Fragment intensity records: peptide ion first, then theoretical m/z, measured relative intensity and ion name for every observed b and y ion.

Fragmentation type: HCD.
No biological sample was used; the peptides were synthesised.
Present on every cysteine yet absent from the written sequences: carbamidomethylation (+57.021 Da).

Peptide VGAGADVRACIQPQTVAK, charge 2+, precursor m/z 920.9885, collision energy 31
[147.113]=13 <y1+>
[157.097]=4 <b2+>
[218.150]=20 <y2+>
[228.134]=4 <b3+>
[317.218]=9 <y3+>
[356.193]=2 <b5+>
[418.266]=12 <y4+>
[471.220]=4 <b6+>
[570.288]=2 <b7+>
[599.803]=10 <b12++>
[643.377]=29 <y6+>
[648.330]=2 <b13++>
[685.882]=28 <y12++>
[712.359]=6 <b14++>
[726.389]=4 <b8+>
[762.883]=8 <b15++>
[797.426]=2 <b9+>
[812.417]=2 <b16++>
[842.944]=3 <y16++>
[847.936]=2 <b17++>
[957.457]=5 <b10+>
[1070.541]=13 <b11+>
[1115.588]=2 <y10+>
[1198.600]=100 <b12+>
[1271.689]=3 <y11+>
[1370.757]=3 <y12+>
[1423.711]=9 <b14+>
[1524.759]=8 <b15+>
[1623.827]=7 <b16+>
[1694.864]=3 <b17+>

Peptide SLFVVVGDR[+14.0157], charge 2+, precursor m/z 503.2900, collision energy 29
[189.135]=13 <y1+>
[201.123]=41 <b2+>
[280.164]=2 <y5++>
[304.162]=2 <y2+>
[348.192]=41 <b3+>
[361.183]=28 <y3+>
[403.232]=3 <y7++>
[447.260]=14 <b4+>
[460.251]=48 <y4+>
[546.329]=4 <b5+>
[559.320]=100 <y5+>
[658.388]=58 <y6+>
[805.457]=55 <y7+>

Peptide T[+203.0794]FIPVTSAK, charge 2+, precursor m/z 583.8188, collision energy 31
[147.113]=3 <y1+>
[301.679]=1 <y6++>
[305.182]=4 <y3+>
[358.221]=1 <y7++>
[406.230]=12 <y4+>
[602.351]=100 <y6+>
[715.435]=19 <y7+>
[862.503]=3 <y8+>

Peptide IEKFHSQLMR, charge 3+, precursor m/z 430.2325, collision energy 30
[175.119]=23 <y1+>
[243.134]=16 <b2+>
[306.159]=11 <y2+>
[317.671]=1 <y5++>
[328.182]=1 <b5++>
[386.200]=57 <y6++>
[419.243]=23 <y3+>
[459.734]=39 <y7++>
[518.297]=2 <b4+>
[523.782]=79 <y8++>
[547.302]=22 <y4+>
[588.303]=98 <y9++>
[634.334]=100 <y5+>
[655.356]=2 <b5+>
[771.393]=72 <y6+>
[918.461]=54 <y7+>

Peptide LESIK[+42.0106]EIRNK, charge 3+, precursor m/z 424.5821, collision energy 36
[147.113]=45 <y1+>
[243.134]=17 <b2+>
[261.156]=7 <y2+>
[330.166]=6 <b3+>
[415.248]=29 <y6++>
[417.257]=22 <y3+>
[471.790]=5 <y7++>
[515.306]=6 <y8++>
[530.341]=50 <y4+>
[659.383]=67 <y5+>
[829.489]=100 <y6+>
[942.573]=7 <y7+>

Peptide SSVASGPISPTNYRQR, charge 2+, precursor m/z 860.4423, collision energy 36
[175.071]=42 <b2+>
[175.119]=100 <y1+>
[274.140]=94 <b3+>
[303.178]=38 <y2+>
[345.177]=38 <b4+>
[489.230]=8 <b6+>
[511.262]=50 <y8++>
[616.331]=75 <y10++>
[644.841]=87 <y11++>
[688.357]=67 <y12++>
[723.876]=75 <y13++>
[736.385]=12 <y5+>
[773.410]=33 <y14++>
[816.926]=12 <y15++>
[934.485]=60 <y7+>
[1021.517]=44 <y8+>
[1231.654]=29 <y10+>
[1288.676]=33 <y11+>
[1375.708]=27 <y12+>
[1417.707]=10 <b14+>

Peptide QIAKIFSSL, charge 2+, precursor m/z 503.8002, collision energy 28
[132.102]=66 <y1+>
[219.134]=64 <y2+>
[242.150]=13 <b2+>
[306.166]=17 <y3+>
[438.253]=19 <b8++>
[453.234]=15 <y4+>
[566.318]=11 <y5+>
[694.413]=17 <y6+>
[765.451]=100 <y7+>
[788.466]=8 <b7+>
[875.499]=9 <b8+>
[878.535]=11 <y8+>

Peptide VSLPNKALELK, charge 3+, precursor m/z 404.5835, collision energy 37
[147.113]=95 <y1+>
[187.108]=29 <b2+>
[260.197]=100 <y2+>
[389.239]=21 <y3+>
[397.245]=3 <b4+>
[408.253]=10 <y7++>
[456.779]=36 <y8++>
[502.324]=35 <y4+>
[511.287]=1 <b5+>
[573.361]=56 <y5+>
[701.456]=36 <y6+>
[815.499]=37 <y7+>
[912.551]=26 <y8+>

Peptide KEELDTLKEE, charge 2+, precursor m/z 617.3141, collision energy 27
[148.060]=15 <y1+>
[258.145]=11 <b2+>
[277.103]=30 <y2+>
[387.187]=14 <b3+>
[405.198]=42 <y3+>
[479.266]=5 <b8++>
[500.271]=11 <b4+>
[518.282]=8 <y4+>
[543.787]=100 <b9++>
[615.298]=30 <b5+>
[619.330]=24 <y5+>
[716.346]=14 <b6+>
[734.357]=17 <y6+>
[829.430]=75 <b7+>
[847.441]=15 <y7+>
[957.525]=41 <b8+>
[976.483]=25 <y8+>
[1086.568]=3 <b9+>
[1105.526]=28 <y9+>

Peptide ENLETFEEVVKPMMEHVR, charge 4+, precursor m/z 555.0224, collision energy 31
[175.119]=7 <y1+>
[206.127]=4 <y3++>
[244.093]=23 <b2+>
[270.648]=2 <y4++>
[274.187]=5 <y2+>
[336.168]=2 <y5++>
[357.177]=4 <b3+>
[401.689]=1 <y6++>
[409.223]=2 <y10+++>
[411.246]=12 <y3+>
[450.215]=33 <y7++>
[495.251]=4 <y12+++>
[514.262]=37 <y8++>
[540.289]=10 <y4+>
[544.274]=14 <y13+++>
[563.797]=22 <y9++>
[577.957]=11 <y14+++>
[613.331]=26 <y10++>
[671.329]=13 <y5+>
[677.852]=70 <y11++>
[742.373]=87 <y12++>
[802.370]=8 <y6+>
[815.908]=32 <y13++>
[866.431]=22 <y14++>
[899.423]=100 <y7+>
[930.953]=8 <y15++>
[1027.518]=15 <y8+>
[1126.586]=7 <y9+>
[1225.654]=2 <y10+>

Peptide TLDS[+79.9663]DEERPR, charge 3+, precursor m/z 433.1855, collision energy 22
[215.139]=25 <b2+>
[272.172]=2 <y2+>
[279.161]=5 <y4++>
[330.166]=2 <b3+>
[343.683]=6 <y5++>
[401.196]=5 <y6++>
[428.273]=1 <y3+>
[484.695]=11 <y7++>
[542.209]=100 <y8++>
[598.751]=30 <y9++>